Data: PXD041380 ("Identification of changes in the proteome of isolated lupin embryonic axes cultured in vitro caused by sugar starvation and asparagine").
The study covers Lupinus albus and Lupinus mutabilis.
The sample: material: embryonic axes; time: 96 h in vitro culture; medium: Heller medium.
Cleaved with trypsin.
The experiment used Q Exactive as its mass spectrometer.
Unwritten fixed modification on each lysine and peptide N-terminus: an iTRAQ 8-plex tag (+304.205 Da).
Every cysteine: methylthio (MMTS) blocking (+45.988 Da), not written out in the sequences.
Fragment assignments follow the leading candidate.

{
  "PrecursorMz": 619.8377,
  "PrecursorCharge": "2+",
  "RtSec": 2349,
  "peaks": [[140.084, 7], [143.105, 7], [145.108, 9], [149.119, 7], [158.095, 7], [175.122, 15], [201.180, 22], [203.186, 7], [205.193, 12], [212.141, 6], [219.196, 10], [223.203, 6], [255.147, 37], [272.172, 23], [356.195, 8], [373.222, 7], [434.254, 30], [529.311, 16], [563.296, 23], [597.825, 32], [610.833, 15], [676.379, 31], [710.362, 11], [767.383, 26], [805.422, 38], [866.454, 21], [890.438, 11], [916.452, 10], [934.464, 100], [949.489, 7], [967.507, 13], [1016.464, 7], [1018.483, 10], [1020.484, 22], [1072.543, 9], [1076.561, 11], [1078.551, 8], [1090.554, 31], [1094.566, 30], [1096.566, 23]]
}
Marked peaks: 158.10 = y1-NH3 | 175.12 = y1 | 255.15 = y2-NH3 | 272.17 = y2 | 356.20 = y3-NH3 | 373.22 = y3 | 434.25 = b1 | 529.31 = y5 | 563.30 = b2 | 610.83 = precursor-H2O++ | 676.38 = y6 | 710.36 = b3 | 767.38 = b4 | 805.42 = y7 | 866.45 = b5 | 949.49 = b6-H2O | 967.51 = b6
Best match: EEFGVTPR 0.99
Modifications: only the fixed ones; Elemental formula: C48[13C]7H87N14[15N]O17; Calculated mass: 1237.6610 Da; Share of listed intensity explained: 45%; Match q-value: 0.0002; Order not fixed by the main ion series: none